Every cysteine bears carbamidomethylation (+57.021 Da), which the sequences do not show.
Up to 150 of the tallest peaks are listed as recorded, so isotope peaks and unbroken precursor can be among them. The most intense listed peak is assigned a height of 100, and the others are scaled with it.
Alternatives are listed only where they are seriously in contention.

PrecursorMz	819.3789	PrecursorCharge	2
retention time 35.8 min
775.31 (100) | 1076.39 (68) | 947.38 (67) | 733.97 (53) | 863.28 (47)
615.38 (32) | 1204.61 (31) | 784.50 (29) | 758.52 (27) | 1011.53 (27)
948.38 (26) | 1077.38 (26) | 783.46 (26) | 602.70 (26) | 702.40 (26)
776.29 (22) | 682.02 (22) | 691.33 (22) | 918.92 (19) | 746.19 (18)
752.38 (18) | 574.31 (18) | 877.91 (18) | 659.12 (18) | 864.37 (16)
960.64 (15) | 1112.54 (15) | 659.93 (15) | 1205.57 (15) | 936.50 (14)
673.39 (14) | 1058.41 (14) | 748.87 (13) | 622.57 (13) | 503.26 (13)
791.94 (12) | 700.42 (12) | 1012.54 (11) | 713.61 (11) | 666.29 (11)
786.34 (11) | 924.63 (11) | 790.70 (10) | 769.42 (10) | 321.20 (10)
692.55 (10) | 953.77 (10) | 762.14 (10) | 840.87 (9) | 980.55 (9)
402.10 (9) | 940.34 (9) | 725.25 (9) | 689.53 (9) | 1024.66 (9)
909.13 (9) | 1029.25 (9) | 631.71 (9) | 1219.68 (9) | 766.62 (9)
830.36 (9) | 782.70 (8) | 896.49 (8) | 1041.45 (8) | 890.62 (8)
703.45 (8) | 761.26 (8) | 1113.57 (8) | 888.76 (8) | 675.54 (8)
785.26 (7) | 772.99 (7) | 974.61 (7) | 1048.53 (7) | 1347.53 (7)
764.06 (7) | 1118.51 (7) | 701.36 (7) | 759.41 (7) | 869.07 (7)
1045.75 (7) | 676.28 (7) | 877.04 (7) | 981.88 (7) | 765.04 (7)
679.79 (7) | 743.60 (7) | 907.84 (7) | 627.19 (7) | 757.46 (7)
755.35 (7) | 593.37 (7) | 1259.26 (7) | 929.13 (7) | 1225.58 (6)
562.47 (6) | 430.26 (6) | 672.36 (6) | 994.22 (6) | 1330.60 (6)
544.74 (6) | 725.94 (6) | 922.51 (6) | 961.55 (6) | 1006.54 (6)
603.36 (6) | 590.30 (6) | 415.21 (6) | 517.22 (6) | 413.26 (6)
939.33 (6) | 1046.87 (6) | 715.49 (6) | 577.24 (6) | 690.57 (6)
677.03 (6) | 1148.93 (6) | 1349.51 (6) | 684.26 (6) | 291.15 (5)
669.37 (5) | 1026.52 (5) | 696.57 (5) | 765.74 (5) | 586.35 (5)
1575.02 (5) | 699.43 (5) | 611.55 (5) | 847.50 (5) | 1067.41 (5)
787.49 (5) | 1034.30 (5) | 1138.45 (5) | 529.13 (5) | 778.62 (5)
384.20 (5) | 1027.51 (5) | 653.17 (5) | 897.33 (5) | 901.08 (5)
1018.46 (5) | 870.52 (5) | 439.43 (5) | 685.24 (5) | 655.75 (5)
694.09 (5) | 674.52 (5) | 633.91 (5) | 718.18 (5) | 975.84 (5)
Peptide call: (fo)-YEIKEGDCPVQSGK - fair
Precursor neutral mass: 1636.743 Da
Peaks accounted for: 775.31 [y7]; 1076.39 [y10]; 947.38 [y9]; 863.28 [b7]; 615.38 [y6]; 1204.61 [y11]; 948.38 [y9 13C]; 1077.38 [y10 13C]; 602.70 [y11++]; 776.29 [y7 13C]; 691.33 [b5]; 864.37 [b7 13C]; 1205.57 [y11 13C]; 1058.41 [y10-H2O]; 321.20 [b2]; 1347.53 [b11]; 1330.60 [b11-NH3]; 291.15 [y3]

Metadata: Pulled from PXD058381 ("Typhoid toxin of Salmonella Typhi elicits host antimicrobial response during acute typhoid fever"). The sample was sourced from Homo sapiens. Sample conditions: material: blood plasma, immunodepleted of 14 abundant proteins. The protease here was trypsin. Acquisition details: instrument LTQ Orbitrap Elite, fragmentation CID. MS2 resolution: low (0.5 m/z tolerance).